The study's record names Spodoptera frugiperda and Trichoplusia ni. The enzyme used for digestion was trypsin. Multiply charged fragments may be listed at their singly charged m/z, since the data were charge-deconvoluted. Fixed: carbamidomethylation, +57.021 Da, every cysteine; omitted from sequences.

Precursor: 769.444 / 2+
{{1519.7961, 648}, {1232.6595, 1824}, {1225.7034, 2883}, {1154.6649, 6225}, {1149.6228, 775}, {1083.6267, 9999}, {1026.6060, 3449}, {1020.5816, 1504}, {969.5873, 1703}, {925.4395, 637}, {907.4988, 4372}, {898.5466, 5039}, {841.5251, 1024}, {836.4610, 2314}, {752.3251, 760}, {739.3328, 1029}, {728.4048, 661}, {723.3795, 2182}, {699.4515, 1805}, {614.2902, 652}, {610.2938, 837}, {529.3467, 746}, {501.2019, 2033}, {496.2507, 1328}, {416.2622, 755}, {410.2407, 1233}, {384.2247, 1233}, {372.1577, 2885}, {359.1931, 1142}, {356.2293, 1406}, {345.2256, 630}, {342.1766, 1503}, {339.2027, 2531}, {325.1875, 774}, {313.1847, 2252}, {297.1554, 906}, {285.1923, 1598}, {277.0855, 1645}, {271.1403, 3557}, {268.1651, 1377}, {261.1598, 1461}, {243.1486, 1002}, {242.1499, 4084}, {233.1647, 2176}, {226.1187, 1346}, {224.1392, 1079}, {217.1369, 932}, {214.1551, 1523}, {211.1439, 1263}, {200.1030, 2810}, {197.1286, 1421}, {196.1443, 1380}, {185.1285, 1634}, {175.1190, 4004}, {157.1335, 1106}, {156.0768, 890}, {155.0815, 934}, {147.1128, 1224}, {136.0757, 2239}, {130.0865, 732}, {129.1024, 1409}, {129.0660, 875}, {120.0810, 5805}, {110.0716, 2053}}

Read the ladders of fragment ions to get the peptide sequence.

The precursor, m/z 769.444 with charge state 2+, has neutral mass 1536.873 Da.

y series, reading in from the C-terminus, initial value water plus a proton (19.018):
y1 175.1190: +156.1012 = R
y3 345.2256: +170.1066 = possibly A + V, or G + L/I (order not shown)
y4 416.2622: +71.0366 = A
y5 529.3467: +113.0845 = L/I
y7 699.4515: +170.1048 = possibly A + V, or G + L/I (order not shown)
y9 841.5251: +142.0736 = possibly A + A
y10 898.5466: +57.0215 = G
y11 969.5873: +71.0407 = A
y12 1026.6060: +57.0187 = G
y13 1083.6267: +57.0207 = G
y14 1154.6649: +71.0382 = A
y15 1225.7034: +71.0385 = A
Whole peptide (MH+) minus the last y ion: 312.18 = an open gap

b ions in order from the N-terminus, measured from a proton (1.007):
b2 185.1285: +184.1212 = possibly A + L/I (order not shown)
b3 242.1499: +57.0214 = G
b4 313.1847: +71.0348 = A
b5 384.2247: +71.0400 = A

Reading, N- to C-terminus: [184.1212 Da]GAAAGGAG[142.0736 Da][170.1048 Da]LA[170.1066 Da]R (unresolved stretches are given as masses). I and L are not distinguished.

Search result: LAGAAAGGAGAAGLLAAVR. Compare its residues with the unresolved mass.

LA accounts for the 184.1212 gap (calc. 184.121).
AA accounts for the 142.0736 gap (calc. 142.074).
GL accounts for the 170.1048 gap (calc. 170.106).
AV accounts for the 170.1066 gap (calc. 170.106).
Its calculated mass is 1536.874 Da, and the precursor gives 1536.873.

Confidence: 0.99
Matched peaks: 1083.63 y13; 1154.66 y14; 898.55 y10; 242.15 b3; 175.12 y1; 271.14 AGAA internal; 1026.61 y12; 1225.70 y15; 200.10 AGA internal; 313.18 b4; 699.45 y7; 969.59 y11; 185.13 b2; 285.19 a4; 214.16 a3; 356.23 a5; 384.22 b5; 157.13 a2; 224.14 b3-H2O; 841.53 y9; 129.07 AG internal; 416.26 y4; 529.35 y5; 345.23 y3